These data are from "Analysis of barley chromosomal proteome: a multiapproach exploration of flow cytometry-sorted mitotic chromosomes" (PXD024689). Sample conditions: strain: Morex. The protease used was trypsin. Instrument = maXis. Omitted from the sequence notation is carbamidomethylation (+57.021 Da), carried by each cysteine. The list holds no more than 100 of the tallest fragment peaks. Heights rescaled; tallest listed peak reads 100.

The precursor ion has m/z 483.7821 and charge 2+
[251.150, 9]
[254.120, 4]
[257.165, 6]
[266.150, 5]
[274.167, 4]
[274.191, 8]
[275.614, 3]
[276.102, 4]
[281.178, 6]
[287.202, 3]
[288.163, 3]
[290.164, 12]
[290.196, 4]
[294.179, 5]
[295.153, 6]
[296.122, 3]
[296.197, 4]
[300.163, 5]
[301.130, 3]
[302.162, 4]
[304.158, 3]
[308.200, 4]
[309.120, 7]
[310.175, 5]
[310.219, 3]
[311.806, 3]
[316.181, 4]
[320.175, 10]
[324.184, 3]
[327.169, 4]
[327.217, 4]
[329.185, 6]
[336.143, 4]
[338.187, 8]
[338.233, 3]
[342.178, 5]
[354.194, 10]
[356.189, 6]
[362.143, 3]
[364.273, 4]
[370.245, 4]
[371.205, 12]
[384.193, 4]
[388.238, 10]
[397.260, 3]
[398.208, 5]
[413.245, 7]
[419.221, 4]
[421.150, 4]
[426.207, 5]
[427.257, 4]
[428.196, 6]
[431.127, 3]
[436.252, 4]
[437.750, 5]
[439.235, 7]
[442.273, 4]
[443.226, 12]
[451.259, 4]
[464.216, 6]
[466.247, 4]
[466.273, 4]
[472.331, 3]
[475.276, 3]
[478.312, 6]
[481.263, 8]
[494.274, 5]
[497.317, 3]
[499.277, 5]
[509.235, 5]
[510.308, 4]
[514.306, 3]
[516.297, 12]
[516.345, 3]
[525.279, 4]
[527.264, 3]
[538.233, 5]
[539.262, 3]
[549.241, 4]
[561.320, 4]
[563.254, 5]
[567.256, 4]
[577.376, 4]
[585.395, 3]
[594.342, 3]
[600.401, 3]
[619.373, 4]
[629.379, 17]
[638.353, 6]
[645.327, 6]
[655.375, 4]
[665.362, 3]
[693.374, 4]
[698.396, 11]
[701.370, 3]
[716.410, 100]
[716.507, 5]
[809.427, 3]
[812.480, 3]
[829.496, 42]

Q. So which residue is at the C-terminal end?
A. R, arginine.

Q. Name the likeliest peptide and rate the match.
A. HLSLQNVR (confident)

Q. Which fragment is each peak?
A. b2+ at 251.15; y2-NH3+ at 257.17; y2+ at 274.19; b5++ at 290.16; b3-H2O+ at 320.18; int. SLQ at 329.19; b3+ at 338.19; int. QNV at 342.18; y3-NH3+ at 371.21; y3+ at 388.24; int. LSLQ at 442.27; int. SLQN at 443.23; b4+ at 451.26; parent-NH3++ at 475.28; y4+ at 516.30; b5-H2O+ at 561.32; y5+ at 629.38; b6+ at 693.37; y6-H2O+ at 698.40; y6+ at 716.41; y7-NH3+ at 812.48; y7+ at 829.50

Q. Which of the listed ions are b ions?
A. b2, b3, b4, b5 and b6.

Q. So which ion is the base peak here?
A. The annotation at m/z 716.410 is y6+, which stands for the last 6 residues (SLQNVR), charge 1+.

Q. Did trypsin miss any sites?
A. No missed cleavages.